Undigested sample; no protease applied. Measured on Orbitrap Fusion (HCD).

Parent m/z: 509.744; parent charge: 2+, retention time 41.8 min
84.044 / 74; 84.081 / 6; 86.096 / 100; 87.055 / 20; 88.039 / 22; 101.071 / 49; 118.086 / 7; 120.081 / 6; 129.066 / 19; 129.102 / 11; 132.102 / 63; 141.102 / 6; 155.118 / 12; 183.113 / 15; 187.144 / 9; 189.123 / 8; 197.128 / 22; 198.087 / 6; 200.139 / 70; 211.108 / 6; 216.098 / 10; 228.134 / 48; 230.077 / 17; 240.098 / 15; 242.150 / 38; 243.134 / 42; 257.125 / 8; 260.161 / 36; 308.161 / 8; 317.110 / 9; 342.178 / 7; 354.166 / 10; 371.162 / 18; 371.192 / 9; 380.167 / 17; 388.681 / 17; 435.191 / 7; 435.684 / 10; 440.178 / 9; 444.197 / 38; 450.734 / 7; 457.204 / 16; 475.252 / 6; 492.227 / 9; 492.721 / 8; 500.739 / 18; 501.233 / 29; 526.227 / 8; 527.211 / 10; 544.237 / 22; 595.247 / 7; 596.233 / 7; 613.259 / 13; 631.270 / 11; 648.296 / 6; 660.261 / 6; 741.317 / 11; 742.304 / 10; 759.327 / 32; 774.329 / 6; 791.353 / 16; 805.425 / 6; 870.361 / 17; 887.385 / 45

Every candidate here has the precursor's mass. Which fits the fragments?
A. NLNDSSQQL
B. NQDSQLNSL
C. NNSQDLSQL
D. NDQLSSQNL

A, sequence NLNDSSQQL. Matched b and y fragment ions: 11 for A, 2 for B, 4 for C and 3 for D.

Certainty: firm
Peak assignments:
immonium Q-17: 84.044
immonium L/I: 86.096
a1: 87.055
immonium D: 88.039
immonium Q: 101.071
y1: 132.102
internal SQ-18: 198.087
a2: 200.139
b2-17: 211.108
internal SQ: 216.098
b2: 228.134
internal ND: 230.077
y2-18: 242.150
y2-17: 243.134
internal QQ: 257.125
y2: 260.161
internal NDS: 317.110
b3: 342.178
y3-17: 371.192
b4-17: 440.178
b4: 457.204
y4: 475.252
precursor-18(2+): 500.739
precursor-17(2+): 501.233
b5-18: 526.227
b5-17: 527.211
b5: 544.237
b6-18: 613.259
b6: 631.270
b7-18: 741.317
b7-17: 742.304
b7: 759.327
y7-17: 774.329
y7: 791.353
b8-17: 870.361
b8: 887.385